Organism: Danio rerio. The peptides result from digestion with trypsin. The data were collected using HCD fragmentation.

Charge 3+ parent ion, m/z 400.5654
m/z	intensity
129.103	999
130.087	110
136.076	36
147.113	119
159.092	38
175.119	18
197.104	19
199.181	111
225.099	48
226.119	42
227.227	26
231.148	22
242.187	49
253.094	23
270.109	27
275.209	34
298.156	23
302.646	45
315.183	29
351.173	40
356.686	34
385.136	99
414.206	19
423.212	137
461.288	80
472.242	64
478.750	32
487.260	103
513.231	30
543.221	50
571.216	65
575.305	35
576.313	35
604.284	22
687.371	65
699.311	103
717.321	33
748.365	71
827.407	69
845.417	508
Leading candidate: IIKPGDDWKK - 0.99
PTMs: none
Monoisotopic mass: 1198.6710 Da
Explained intensity: 81%
Cleavages seen: 7 of 9
Taxon: Danio rerio
Termini: one end was not made by the enzyme
Assigned peaks: {"129.10": "y_1-H2O+", "130.09": "y_1-NH3+", "147.11": "y_1+", "159.09": "Imm-W", "199.18": "a_2+", "231.15": "y_3++", "242.19": "int. IK", "270.11": "int. PGD", "275.21": "y_2+", "315.18": "int. WK", "385.14": "int. PGDD", "414.21": "y_7-H2O++", "423.21": "y_7++", "461.29": "y_3+", "478.75": "y_8-NH3++", "487.26": "y_8++", "571.22": "int. PGDDW", "576.31": "y_4+", "699.31": "int. PGDDWK", "748.37": "y_6+", "827.41": "y_7-H2O+", "845.42": "y_7+"}